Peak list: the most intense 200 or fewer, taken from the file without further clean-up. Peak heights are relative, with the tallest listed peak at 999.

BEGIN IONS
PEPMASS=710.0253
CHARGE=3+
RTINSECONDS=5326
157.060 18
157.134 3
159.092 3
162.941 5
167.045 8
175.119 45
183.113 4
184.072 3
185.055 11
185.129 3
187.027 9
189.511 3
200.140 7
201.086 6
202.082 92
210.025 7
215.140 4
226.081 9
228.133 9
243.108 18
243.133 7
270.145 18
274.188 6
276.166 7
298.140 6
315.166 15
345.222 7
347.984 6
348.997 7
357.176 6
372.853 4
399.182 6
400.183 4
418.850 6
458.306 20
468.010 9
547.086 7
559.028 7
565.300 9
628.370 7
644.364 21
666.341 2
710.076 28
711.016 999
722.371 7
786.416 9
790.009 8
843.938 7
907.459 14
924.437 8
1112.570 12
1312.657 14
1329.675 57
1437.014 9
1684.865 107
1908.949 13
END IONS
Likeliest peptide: SNLENQIAEAEERGELAVR
Confidence: 0.99
Mods: none
Precursor mass error: -0.7 ppm
Intensity explained: 29%
Backbone bonds with an ion: 10 of 18
Precursor neutral mass: 2127.054 Da
Residues the ladder does not order: S1-N2, N5-I7, A8-E9, A10-R13, G14-E15
Ion assignments:
- 175.119: y(1)
- 274.188: y(2)
- 345.222: y(3)
- 458.306: y(4)
- 644.364: y(6)
- 565.300: y(10)^2
- 1329.675: y(12)
- 1684.865: y(15)
- 907.459: y(16)^2
- 202.082: b(2)
- 315.166: b(3)
- 1112.570: y(10)-17
- 1312.657: y(12)-17
- 1908.949: y(17)-18
- 184.072: b(2)-18
- 185.055: b(2)-17
- 298.140: b(3)-17
- 157.134: int IA-28
- 185.129: int IA
- 200.140: int NL-28
- 201.086: int AE
- 215.140: int LE-28
- 228.133: int NL
- 243.108: int NQ
- 243.133: int LE
- 357.176: int NLE

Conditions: Sample details: organism: Carassius carassius. Proteins were cut into peptides with trypsin. MS instrument: Q Exactive.